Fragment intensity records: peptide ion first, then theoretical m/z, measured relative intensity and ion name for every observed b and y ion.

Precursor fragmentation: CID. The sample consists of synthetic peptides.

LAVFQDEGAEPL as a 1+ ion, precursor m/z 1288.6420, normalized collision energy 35
> 559.324 ... 1 = b5
> 674.351 ... 2 = b6
> 730.325 ... 1 = y7
> 803.393 ... 5 = b7
> 858.384 ... 2 = y8
> 860.415 ... 2 = b8
> 931.452 ... 13 = b9
> 1005.452 ... 2 = y9
> 1060.495 ... 100 = b10
> 1157.547 ... 2 = b11

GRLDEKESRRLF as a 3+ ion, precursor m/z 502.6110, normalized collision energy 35
> 166.086 ... 15 = y1
> 214.130 ... 2 = b2
> 279.170 ... 10 = y2
> 286.145 ... 3 = b5²⁺
> 296.190 ... 3 = y4²⁺
> 339.706 ... 100 = y5²⁺
> 404.227 ... 6 = y6²⁺
> 414.714 ... 3 = b7²⁺
> 435.271 ... 10 = y3
> 442.241 ... 68 = b4
> 458.230 ... 11 = b8²⁺
> 468.275 ... 68 = y7²⁺
> 532.796 ... 63 = y8²⁺
> 536.281 ... 3 = b9²⁺
> 571.283 ... 32 = b5
> 590.309 ... 6 = y9²⁺
> 614.331 ... 26 = b10²⁺
> 646.852 ... 16 = y10²⁺
> 670.873 ... 56 = b11²⁺
> 699.378 ... 5 = b6
> 724.902 ... 5 = y11²⁺
> 828.421 ... 16 = b7

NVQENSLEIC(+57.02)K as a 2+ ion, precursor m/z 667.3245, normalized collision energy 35
> 214.119 ... 13 = b2
> 307.143 ... 56 = y2
> 342.177 ... 18 = b3
> 420.228 ... 53 = y3
> 471.220 ... 21 = b4
> 549.270 ... 52 = y4
> 560.769 ... 100 = y9²⁺
> 585.263 ... 10 = b5
> 610.303 ... 10 = y10²⁺
> 662.354 ... 5 = y5
> 749.386 ... 21 = y6
> 785.379 ... 17 = b7
> 863.429 ... 45 = y7
> 914.421 ... 31 = b8
> 992.472 ... 60 = y8
> 1027.505 ... 38 = b9
> 1120.530 ... 87 = y9
> 1187.536 ... 18 = b10

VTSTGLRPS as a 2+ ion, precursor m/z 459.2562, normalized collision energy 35
> 201.123 ... 35 = b2
> 203.103 ... 30 = y2
> 359.204 ... 30 = y3
> 389.203 ... 7 = b4
> 409.722 ... 5 = y8²⁺
> 446.225 ... 5 = b5
> 472.288 ... 16 = y4
> 529.309 ... 37 = y5
> 559.309 ... 7 = b6
> 630.357 ... 16 = y6
> 715.410 ... 44 = b7
> 717.389 ... 100 = y7
> 818.437 ... 7 = y8

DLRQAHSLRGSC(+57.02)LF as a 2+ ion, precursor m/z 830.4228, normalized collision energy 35
> 385.219 ... 1 = b3
> 539.299 ... 2 = b9²⁺
> 583.254 ... 1 = y5
> 691.341 ... 3 = b12²⁺
> 716.367 ... 6 = y12²⁺
> 721.374 ... 3 = b6
> 739.356 ... 6 = y6
> 747.883 ... 10 = b13²⁺
> 772.909 ... 100 = y13²⁺
> 808.406 ... 4 = b7
> 852.440 ... 1 = y7
> 921.490 ... 2 = b8
> 939.472 ... 3 = y8
> 1076.531 ... 3 = y9
> 1077.591 ... 2 = b9
> 1147.568 ... 3 = y10
> 1275.626 ... 4 = y11

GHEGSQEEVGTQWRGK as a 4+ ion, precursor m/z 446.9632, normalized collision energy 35
> 147.113 ... 1 = y1
> 182.776 ... 3 = y4³⁺
> 195.088 ... 2 = b2
> 225.463 ... 1 = y5³⁺
> 234.596 ... 2 = b5²⁺
> 259.145 ... 2 = y6³⁺
> 273.661 ... 2 = y4²⁺
> 278.152 ... 1 = y7³⁺
> 298.625 ... 20 = b6²⁺
> 311.175 ... 5 = y8³⁺
> 337.690 ... 5 = y5²⁺
> 354.189 ... 26 = y9³⁺
> 363.146 ... 24 = b7²⁺
> 381.152 ... 15 = b4
> 388.214 ... 6 = y6²⁺
> 397.204 ... 9 = y10³⁺
> 416.725 ... 100 = y7²⁺
> 427.667 ... 52 = b8²⁺
> 439.890 ... 11 = y11³⁺
> 466.259 ... 58 = y8²⁺
> 468.184 ... 23 = b5
> 468.900 ... 7 = y12³⁺
> 477.202 ... 35 = b9²⁺
> 487.908 ... 1 = y13³⁺
> 505.712 ... 2 = b10²⁺
> 527.906 ... 1 = b14³⁺
> 530.780 ... 82 = y9²⁺
> 546.315 ... 7 = y4
> 576.608 ... 3 = y15³⁺
> 595.302 ... 78 = y10²⁺
> 596.242 ... 23 = b6
> 620.265 ... 4 = b12²⁺
> 659.331 ... 2 = y11²⁺
> 725.285 ... 5 = b7
> 854.328 ... 3 = b8

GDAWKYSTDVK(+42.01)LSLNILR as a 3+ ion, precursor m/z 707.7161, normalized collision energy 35
> 201.147 ... 1 = y3²⁺
> 258.169 ... 1 = y4²⁺
> 288.203 ... 22 = y2
> 314.711 ... 5 = y5²⁺
> 358.227 ... 5 = y6²⁺
> 361.169 ... 2 = b6²⁺
> 401.287 ... 19 = y3
> 404.685 ... 2 = b7²⁺
> 414.769 ... 14 = y7²⁺
> 430.172 ... 13 = b4
> 455.209 ... 4 = b8²⁺
> 499.821 ... 32 = y8²⁺
> 512.722 ... 8 = b9²⁺
> 515.330 ... 48 = y4
> 549.356 ... 16 = y9²⁺
> 558.267 ... 12 = b5
> 562.256 ... 12 = b10²⁺
> 606.869 ... 9 = y10²⁺
> 628.414 ... 52 = y5
> 647.309 ... 100 = b11²⁺
> 657.393 ... 11 = y11²⁺
> 700.909 ... 3 = y12²⁺
> 715.446 ... 95 = y6
> 721.330 ... 5 = b6
> 747.367 ... 22 = b13²⁺
> 782.441 ... 7 = y13²⁺
> 803.909 ... 6 = b14²⁺
> 808.362 ... 10 = b7
> 828.530 ... 81 = y7
> 846.488 ... 8 = y14²⁺
> 860.931 ... 23 = b15²⁺
> 909.410 ... 9 = b8
> 917.473 ... 91 = b16²⁺
> 939.528 ... 19 = y15²⁺
> 974.015 ... 81 = b17²⁺
> 975.046 ... 16 = y16²⁺
> 998.636 ... 16 = y8
> 1024.437 ... 9 = b9
> 1032.560 ... 4 = y17²⁺
> 1097.704 ... 2 = y9
> 1123.505 ... 19 = b10
> 1293.611 ... 8 = b11
> 1406.695 ... 1 = b12

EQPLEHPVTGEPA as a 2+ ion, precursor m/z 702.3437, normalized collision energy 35
> 258.108 ... 12 = b2
> 316.150 ... 4 = y3
> 355.161 ... 4 = b3
> 367.677 ... 4 = b6²⁺
> 373.172 ... 6 = y4
> 404.203 ... 1 = y8²⁺
> 416.203 ... 1 = b7²⁺
> 465.738 ... 2 = b8²⁺
> 468.245 ... 5 = b4
> 474.219 ... 27 = y5
> 516.261 ... 14 = b9²⁺
> 525.267 ... 8 = y10²⁺
> 544.772 ... 6 = b10²⁺
> 573.288 ... 11 = y6
> 573.793 ... 38 = y11²⁺
> 597.288 ... 7 = b5
> 609.293 ... 10 = b11²⁺
> 637.822 ... 7 = y12²⁺
> 657.820 ... 100 = b12²⁺
> 670.341 ... 55 = y7
> 734.347 ... 10 = b6
> 807.400 ... 13 = y8
> 831.400 ... 2 = b7
> 930.468 ... 17 = b8
> 936.442 ... 8 = y9
> 1031.516 ... 5 = b9
> 1049.526 ... 2 = y10
> 1088.537 ... 2 = b10
> 1146.579 ... 71 = y11
> 1217.580 ... 77 = b11

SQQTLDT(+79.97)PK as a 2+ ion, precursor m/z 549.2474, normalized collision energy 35
> 216.098 ... 22 = b2
> 244.166 ... 4 = y2
> 327.149 ... 2 = y5²⁺
> 344.156 ... 6 = b3
> 377.673 ... 1 = y6²⁺
> 425.180 ... 10 = y3
> 445.204 ... 5 = b4
> 540.207 ... 100 = y4
> 558.288 ... 1 = b5
> 653.291 ... 5 = y5
> 673.315 ... 5 = b6
> 754.338 ... 24 = y6
> 854.329 ... 3 = b7
> 882.397 ... 10 = y7
> 951.382 ... 1 = b8